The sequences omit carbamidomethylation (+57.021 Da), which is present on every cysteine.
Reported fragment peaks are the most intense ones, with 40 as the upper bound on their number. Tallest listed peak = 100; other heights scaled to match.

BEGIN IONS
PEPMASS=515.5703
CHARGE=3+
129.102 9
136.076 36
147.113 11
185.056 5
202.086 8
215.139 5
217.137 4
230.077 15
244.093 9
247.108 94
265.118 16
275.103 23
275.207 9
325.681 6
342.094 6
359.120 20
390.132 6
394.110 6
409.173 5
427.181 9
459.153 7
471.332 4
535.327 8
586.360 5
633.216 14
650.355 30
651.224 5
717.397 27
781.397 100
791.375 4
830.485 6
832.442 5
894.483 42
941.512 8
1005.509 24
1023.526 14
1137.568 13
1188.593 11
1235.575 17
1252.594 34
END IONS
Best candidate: EYDNEIMDM[Oxidation]LKK 0.99
Mods: oxidation on M9; Molecular formula: C65H105N15O24S2; Intensity explained: 76%; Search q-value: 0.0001; Observed mass: 1543.689 Da
Ions assigned: 781.397 -> y6, 894.483 -> y7, 136.076 -> Y immonium, 1252.594 -> y10, 650.355 -> y5, 717.397 -> y6-64, 1005.509 -> y8-18, 275.103 -> b2-18, 359.120 -> int. DNE, 1235.575 -> y10-17, 265.118 -> a2, 230.077 -> int. DN, 1023.526 -> y8, 633.216 -> b5-18, 1137.568 -> y9, 1188.593 -> y10-64, 147.113 -> y1, 275.207 -> y2, 244.093 -> int. NE, 129.102 -> y1-18, 535.327 -> y4, 830.485 -> y7-64, 394.110 -> int. MDM[Oxidation], 390.132 -> b3-18, 325.681 -> y5^2, 586.360 -> y5-64, 651.224 -> b5, 471.332 -> y4-64

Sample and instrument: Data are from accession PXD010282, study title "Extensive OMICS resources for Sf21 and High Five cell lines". Species in the dataset: Spodoptera frugiperda and Trichoplusia ni. Conditions of this sample: strain: High Five; material: cells; extract: tryptic peptides, high pH reversed-phase prefractionated; method: MaxQuant Andromeda peak list, HCD FTMS. Proteins were proteolysed with trypsin. Fragment m/z values are singly charged equivalents where a charge could be assigned, and as recorded otherwise.